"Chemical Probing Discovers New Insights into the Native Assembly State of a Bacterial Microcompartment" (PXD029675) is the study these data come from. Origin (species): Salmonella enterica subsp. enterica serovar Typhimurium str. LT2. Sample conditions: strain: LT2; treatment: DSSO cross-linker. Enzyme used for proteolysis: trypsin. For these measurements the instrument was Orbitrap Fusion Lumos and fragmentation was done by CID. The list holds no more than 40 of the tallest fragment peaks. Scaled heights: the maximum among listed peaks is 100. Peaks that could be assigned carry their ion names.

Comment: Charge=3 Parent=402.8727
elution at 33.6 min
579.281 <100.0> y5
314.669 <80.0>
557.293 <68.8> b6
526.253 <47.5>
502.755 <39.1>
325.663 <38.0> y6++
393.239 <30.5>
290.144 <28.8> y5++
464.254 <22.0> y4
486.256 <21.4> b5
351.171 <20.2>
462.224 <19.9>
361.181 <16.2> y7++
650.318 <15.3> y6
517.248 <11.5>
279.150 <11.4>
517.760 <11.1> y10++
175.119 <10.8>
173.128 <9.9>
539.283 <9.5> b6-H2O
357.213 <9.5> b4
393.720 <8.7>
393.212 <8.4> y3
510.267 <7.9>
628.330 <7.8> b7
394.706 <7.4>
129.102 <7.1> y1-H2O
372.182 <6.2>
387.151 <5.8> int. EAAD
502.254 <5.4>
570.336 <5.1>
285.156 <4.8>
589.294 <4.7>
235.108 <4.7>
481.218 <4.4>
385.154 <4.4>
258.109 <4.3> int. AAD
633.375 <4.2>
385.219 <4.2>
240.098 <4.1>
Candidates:
1. TAAIEAADAM(+15.99)VK: 99%
Mods: oxidation on M10
Mass error: +0.1 ppm
Explained intensity: 51%
Cleavages seen: 7 of 11
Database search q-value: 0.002
Precursor neutral mass: 1205.596 Da
Stretches of unproven order: T1-A2, A3-I4, M10-K12